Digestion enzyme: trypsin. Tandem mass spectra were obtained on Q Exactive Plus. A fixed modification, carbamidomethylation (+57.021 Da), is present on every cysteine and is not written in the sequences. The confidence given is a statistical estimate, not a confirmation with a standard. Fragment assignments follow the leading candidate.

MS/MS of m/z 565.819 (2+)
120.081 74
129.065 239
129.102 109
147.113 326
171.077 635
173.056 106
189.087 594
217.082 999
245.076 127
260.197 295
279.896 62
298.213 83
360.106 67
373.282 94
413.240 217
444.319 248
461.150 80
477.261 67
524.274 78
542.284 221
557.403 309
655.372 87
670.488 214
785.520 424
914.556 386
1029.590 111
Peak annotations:
* 147.113 = y1 +K
* 260.197 = y2 +I
* 373.282 = y3 +I
* 444.319 = y4 +A
* 557.403 = y5 +L
* 670.488 = y6 +L
* 785.520 = y7 +D
* 914.556 = y8 +E
* 1029.590 = y9 +D
* 217.082 = b2 +TD
* 461.150 = b4 +ED
* 129.102 = y1-H2O
* 189.087 = a2
* 245.076 = internal DE
* 298.213 = internal LLA
* 360.106 = internal DED
* 413.240 = internal DLLA
Match: TDEDLLAIIK
Confidence: 0.99
Elemental formula: C50H87N11O18; Theoretical neutral mass: 1129.6231 Da; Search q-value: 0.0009